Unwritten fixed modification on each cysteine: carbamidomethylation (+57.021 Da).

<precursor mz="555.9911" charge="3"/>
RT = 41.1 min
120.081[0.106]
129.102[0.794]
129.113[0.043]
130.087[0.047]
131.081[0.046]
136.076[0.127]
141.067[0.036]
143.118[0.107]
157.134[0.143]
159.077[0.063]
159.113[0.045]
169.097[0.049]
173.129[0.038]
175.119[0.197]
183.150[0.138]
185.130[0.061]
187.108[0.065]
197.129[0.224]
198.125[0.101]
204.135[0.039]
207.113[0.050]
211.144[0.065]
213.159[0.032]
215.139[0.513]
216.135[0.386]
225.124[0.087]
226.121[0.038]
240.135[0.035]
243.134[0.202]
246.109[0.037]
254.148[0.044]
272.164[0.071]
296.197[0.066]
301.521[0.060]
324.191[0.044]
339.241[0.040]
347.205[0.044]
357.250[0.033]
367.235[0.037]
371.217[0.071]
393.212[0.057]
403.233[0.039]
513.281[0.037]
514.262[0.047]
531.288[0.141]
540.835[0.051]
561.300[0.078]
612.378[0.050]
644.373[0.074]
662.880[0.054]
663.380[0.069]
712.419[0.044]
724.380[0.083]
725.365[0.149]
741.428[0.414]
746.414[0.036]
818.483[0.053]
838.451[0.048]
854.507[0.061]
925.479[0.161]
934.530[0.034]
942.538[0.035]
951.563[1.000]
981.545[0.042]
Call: ELVSASKPLPLQVER 99%
Modifications: none | Intensity explained: 59% | Stretches of unproven order: E1-L2, S4-K7, V13-E14
Peak assignments:
120.081[0.106] [n/a]
129.102[0.794] [n/a]
129.113[0.043] [imm. R]
130.087[0.047] [n/a]
131.081[0.046] [int. SA-CO]
136.076[0.127] [n/a]
141.067[0.036] [int. SA-H2O]
143.118[0.107] [n/a]
157.134[0.143] [n/a]
159.077[0.063] [int. SA]
159.113[0.045] [int. VS-CO]
169.097[0.049] [int. VS-H2O]
173.129[0.038] [n/a]
175.119[0.197] [y1]
183.150[0.138] [int. PL-CO]
185.130[0.061] [n/a]
187.108[0.065] [int. VS]
197.129[0.224] [n/a]
198.125[0.101] [int. SK-H2O]
204.135[0.039] [n/a]
207.113[0.050] [n/a]
211.144[0.065] [int. PL]
213.159[0.032] [int. LV]
215.139[0.513] [a2]
216.135[0.386] [int. SK]
225.124[0.087] [b2-H2O]
226.121[0.038] [n/a]
240.135[0.035] [n/a]
243.134[0.202] [b2]
246.109[0.037] [int. SAS]
254.148[0.044] [n/a]
272.164[0.071] [n/a]
296.197[0.066] [n/a]
301.521[0.060] [n/a]
324.191[0.044] [b3-H2O]
339.241[0.040] [int. KPL]
347.205[0.044] [n/a]
357.250[0.033] [n/a]
367.235[0.037] [n/a]
371.217[0.071] [y6++]
393.212[0.057] [n/a]
403.233[0.039] [y3]
513.281[0.037] [y4-H2O]
514.262[0.047] [y4-NH3]
531.288[0.141] [y4]
540.835[0.051] [n/a]
561.300[0.078] [n/a]
612.378[0.050] [n/a]
644.373[0.074] [y5]
662.880[0.054] [y12++]
663.380[0.069] [y12++ M+1]
712.419[0.044] [y13++]
724.380[0.083] [n/a]
725.365[0.149] [n/a]
741.428[0.414] [y6]
746.414[0.036] [n/a]
818.483[0.053] [n/a]
838.451[0.048] [n/a]
854.507[0.061] [y7]
925.479[0.161] [n/a]
934.530[0.034] [y8-NH3]
942.538[0.035] [n/a]
951.563[1.000] [y8]
981.545[0.042] [n/a]

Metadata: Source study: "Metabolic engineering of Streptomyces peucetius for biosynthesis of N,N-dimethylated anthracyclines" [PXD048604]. Sample species: Streptomyces peucetius subsp. caesius. Proteins were subjected to digestion with trypsin. MS2 spectra: HCD, acquired on Q Exactive HF.